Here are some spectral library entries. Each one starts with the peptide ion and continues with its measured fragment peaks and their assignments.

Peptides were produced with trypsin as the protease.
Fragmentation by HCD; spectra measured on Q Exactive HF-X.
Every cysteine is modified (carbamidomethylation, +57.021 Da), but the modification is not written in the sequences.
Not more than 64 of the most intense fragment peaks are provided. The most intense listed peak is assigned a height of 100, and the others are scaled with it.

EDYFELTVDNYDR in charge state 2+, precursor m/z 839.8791
117.10   17
120.08   35 <immonium F>
129.10   6
136.08   49 <immonium Y>
147.11   6
175.12   23 <y1>
185.17   47
199.07   6
201.13   6
211.11   16
213.16   39
215.14   5
217.08   7 <a2>
227.07   9 <b2-H2O>
228.14   100
245.08   34 <b2>
277.12   21
283.15   12
296.20   6
311.14   8
312.16   8
341.22   47
362.14   8
390.13   11 <b3-H2O>
408.15   22 <b3>
411.23   16
423.20   11
429.24   8
440.19   7 <YFE internal>
491.26   6
509.21   7
524.31   5
537.20   7 <b4-H2O>
555.21   5 <b4>
567.26   23 <y4>
592.30   16
607.32   5
682.29   23 <y5>
691.37   9
781.36   25 <y6>
851.39   8
852.40   9
882.41   52 <y7>
951.48   8
952.52   6
995.49   39 <y8>
1065.49   8
1066.50   13
1067.54   7
1072.54   6
1073.53   11
1074.55   5
1106.53   5 <y9-H2O>
1124.54   29 <y9>
1136.53   13
1137.53   26
1182.58   5
1238.61   16
1239.61   35
1271.61   15 <y10>
1337.67   12
1338.68   23
1451.76   19
1466.69   5
Assignment confidence: 0.99

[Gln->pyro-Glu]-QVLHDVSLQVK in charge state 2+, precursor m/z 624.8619
101.07   23 <immonium Q>
110.07   47 <immonium H>
120.08   38
127.09   9
129.10   57 <y1-H2O>
130.09   37 <y1-NH3>
136.08   11
143.12   31
147.12   80 <y1>
159.12   12
171.12   24
173.13   10
175.12   9
177.10   10
183.12   9 <a2>
185.13   9
191.09   46
199.18   30
200.14   14 <QV-CO internal>
219.08   33
227.18   14
228.14   14 <QV internal>
228.17   11 <y2-H2O>
246.18   59 <y2>
251.15   9 <LH internal>
253.10   10 <HD internal>
300.95   19
309.19   64
334.11   12
345.25   9
374.25   13 <y3>
400.25   14
433.26   31 <a4>
458.34   9
461.26   36 <b4>
463.15   10
463.27   100 <y8 2+>
502.28   9
519.81   17 <y9 2+>
574.37   28 <y5>
576.29   47 <b5>
593.33   34
615.86   11 <prec-H2O 2+>
616.34   18 <prec-NH3 2+>
647.36   10 <a6>
673.43   22 <y6>
674.43   36
675.35   42 <b6>
744.38   24 <b7-H2O>
762.38   25 <b7>
787.51   19
788.46   67 <y7>
848.45   13
857.46   27 <b8-H2O>
875.48   23 <b8>
892.50   15
893.48   15
916.55   18
925.52   17 <y8>
1003.53   48 <b9>
1031.57   36
1077.58   11
1102.61   19 <b10>
1112.60   10
Assignment confidence: 0.99